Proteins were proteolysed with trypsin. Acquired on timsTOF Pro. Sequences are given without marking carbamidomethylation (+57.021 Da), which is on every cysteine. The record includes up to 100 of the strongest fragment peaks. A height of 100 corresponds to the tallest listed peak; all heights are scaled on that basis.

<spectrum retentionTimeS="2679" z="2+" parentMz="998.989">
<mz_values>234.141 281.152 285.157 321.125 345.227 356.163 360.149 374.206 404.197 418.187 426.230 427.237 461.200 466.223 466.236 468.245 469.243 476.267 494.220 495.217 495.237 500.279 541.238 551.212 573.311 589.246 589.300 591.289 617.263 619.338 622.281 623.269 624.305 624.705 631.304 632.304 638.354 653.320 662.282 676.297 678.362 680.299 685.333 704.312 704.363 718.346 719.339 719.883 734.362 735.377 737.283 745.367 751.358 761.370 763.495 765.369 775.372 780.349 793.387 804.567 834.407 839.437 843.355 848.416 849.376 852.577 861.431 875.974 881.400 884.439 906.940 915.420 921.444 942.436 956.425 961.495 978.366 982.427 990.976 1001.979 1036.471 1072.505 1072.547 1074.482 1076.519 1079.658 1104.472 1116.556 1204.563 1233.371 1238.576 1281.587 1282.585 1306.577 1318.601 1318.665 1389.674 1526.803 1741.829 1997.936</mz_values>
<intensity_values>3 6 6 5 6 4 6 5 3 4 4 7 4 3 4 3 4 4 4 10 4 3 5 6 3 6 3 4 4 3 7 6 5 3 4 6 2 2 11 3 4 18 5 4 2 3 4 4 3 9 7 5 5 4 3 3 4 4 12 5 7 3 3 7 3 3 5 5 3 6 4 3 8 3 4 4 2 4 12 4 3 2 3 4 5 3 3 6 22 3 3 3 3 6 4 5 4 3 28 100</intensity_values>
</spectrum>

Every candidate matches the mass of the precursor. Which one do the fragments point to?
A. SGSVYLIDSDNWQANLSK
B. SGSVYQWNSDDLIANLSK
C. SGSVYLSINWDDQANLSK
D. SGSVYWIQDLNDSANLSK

Choice D, SGSVYWIQDLNDSANLSK. Count the b and y ions that match: 2 for A, 3 for B, 3 for C and 12 for D.

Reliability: 99%
Fragment assignments: [(1204.563, "y11"), (680.299, "b6"), (793.387, "b7"), (662.282, "b6-H2O"), (921.444, "b8"), (848.416, "y8"), (1076.519, "y10"), (775.372, "b7-H2O"), (961.495, "y9"), (494.220, "b5"), (734.362, "y7"), (234.141, "y2"), (619.338, "y6"), (1036.471, "b9")]